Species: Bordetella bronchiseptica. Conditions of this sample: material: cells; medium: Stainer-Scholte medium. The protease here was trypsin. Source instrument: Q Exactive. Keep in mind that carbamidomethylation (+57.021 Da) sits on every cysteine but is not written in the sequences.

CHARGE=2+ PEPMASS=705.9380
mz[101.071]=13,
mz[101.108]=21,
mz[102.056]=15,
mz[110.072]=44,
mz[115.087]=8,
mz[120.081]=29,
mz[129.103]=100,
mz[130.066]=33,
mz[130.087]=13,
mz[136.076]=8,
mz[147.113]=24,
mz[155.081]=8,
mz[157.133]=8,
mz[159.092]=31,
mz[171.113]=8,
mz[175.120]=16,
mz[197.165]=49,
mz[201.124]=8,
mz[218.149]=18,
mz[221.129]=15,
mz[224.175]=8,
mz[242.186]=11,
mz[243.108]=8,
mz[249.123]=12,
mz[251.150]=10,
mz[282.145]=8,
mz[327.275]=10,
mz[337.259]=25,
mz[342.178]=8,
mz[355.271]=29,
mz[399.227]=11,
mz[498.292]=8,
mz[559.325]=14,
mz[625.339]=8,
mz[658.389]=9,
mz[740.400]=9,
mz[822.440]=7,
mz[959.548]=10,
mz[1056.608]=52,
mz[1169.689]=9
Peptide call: KLLPTTVVNQVAK
Certainty: high, 99%
PTMs: none | Elemental formula: C64H115N17O18 | Share of listed intensity explained: 55% | Backbone bonds with an ion: 7 of 12 | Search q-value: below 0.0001 | Protein: Recombination-associated protein RdgC (rdgC, Q7WKP4) | Measured neutral mass: 1409.861 Da
Assignments:
* 101.071 = Q immonium
* 101.108 = a1
* 129.103 = y1-H2O
* 130.087 = y1-NH3
* 147.113 = y1
* 201.124 = y2-NH3
* 218.149 = y2
* 224.175 = b2-H2O
* 242.186 = b2
* 327.275 = a3
* 337.259 = b3-H2O
* 342.178 = int(VNQ)
* 355.271 = b3
* 399.227 = int(PTTV)
* 498.292 = int(PTTVV)
* 559.325 = y5
* 658.389 = y6
* 959.548 = y9
* 1056.608 = y10
* 1169.689 = y11